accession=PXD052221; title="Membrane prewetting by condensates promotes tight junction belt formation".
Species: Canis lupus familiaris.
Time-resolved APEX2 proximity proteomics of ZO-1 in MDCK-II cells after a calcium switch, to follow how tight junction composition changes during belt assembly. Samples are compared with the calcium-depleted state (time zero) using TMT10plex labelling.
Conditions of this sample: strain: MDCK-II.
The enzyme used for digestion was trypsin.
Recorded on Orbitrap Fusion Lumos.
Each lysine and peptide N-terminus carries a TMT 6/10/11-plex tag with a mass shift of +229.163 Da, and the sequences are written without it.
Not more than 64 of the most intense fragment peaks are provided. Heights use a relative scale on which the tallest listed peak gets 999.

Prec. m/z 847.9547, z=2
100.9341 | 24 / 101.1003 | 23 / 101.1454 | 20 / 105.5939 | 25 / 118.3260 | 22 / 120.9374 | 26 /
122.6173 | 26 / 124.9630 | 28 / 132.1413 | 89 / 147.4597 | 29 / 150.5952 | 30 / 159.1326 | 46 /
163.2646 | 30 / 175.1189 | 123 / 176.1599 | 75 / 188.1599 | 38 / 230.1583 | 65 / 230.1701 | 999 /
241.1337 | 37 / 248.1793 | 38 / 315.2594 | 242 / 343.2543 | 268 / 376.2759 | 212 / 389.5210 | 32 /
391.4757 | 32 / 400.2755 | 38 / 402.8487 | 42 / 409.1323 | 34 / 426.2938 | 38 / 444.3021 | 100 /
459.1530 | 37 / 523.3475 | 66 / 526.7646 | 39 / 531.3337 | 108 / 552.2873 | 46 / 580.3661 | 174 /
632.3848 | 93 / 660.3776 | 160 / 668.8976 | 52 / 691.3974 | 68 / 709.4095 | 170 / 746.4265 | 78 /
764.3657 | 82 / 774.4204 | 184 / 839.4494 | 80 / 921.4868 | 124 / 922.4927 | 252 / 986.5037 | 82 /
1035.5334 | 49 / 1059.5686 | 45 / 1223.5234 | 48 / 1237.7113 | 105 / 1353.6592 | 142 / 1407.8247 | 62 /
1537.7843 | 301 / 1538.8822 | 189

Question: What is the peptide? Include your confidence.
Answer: ITSENPDEGFK
How sure: 0.99

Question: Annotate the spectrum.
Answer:
| m/z | ion |
|---|---|
| 376.2759 | y1 |
| 523.3475 | y2 |
| 580.3661 | y3 |
| 709.4095 | y4 |
| 921.4868 | y6 |
| 1035.5334 | y7 |
| 343.2543 | b1 |
| 444.3021 | b2 |
| 531.3337 | b3 |
| 660.3776 | b4 |
| 774.4204 | b5 |
| 986.5037 | b7 |
| 691.3974 | y4-18 |
| 426.2938 | b2-18 |
| 315.2594 | a1 |
| 632.3848 | a4 |
| 746.4265 | a5 |
| 839.4494 | precursor-17^2 |
| 230.1701 | whole tag |

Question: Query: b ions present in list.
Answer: b1, b2, b3, b4, b5 and b7.

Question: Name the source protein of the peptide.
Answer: Acetyl-CoA carboxylase 1 (ACACB, A0A8I3PS04), residues 650 to 660 (shared; other genes: 6).